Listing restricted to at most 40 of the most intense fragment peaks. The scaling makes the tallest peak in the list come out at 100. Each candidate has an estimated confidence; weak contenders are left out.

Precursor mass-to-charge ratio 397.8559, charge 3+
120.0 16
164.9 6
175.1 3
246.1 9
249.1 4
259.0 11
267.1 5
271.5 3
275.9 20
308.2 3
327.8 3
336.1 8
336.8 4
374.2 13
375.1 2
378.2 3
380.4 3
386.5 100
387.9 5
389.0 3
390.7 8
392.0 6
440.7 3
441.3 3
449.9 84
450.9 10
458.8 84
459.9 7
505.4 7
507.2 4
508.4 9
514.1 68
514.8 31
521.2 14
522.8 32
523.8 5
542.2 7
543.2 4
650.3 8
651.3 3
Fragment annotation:
y1 175.1
y2 246.1
y3 374.2
y4 521.2
y5 650.3
y7^2+ 458.8
y8^2+ 522.8
b2 275.9
b4 542.2
b4^2+ 271.5
b5^2+ 336.1
y7-H2O^2+ 449.9
b2-NH3 259.0
imm F 120.0
y3 M+1 375.1
y5 M+1 651.3
Assignment: FQEHEFQAR [0.99]
Mods: none
Monoisotopic mass: 1190.5469 Da
Precursor error: -0.8 ppm
Intensity explained: 51%
Bonds covered: 7 of 8
Protein: 2-methyl-1,2-propanediol dehydrogenase (mpdB, A0A2P4RMC6)
Location: 103-111
Observed mass: 1190.546 Da
Order not shown by the fragments: E3-H4

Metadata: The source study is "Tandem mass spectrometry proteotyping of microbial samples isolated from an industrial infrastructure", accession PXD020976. The digest was prepared with trypsin. For these measurements the instrument was LTQ Orbitrap. Fragment m/z values are accurate only to about 0.5.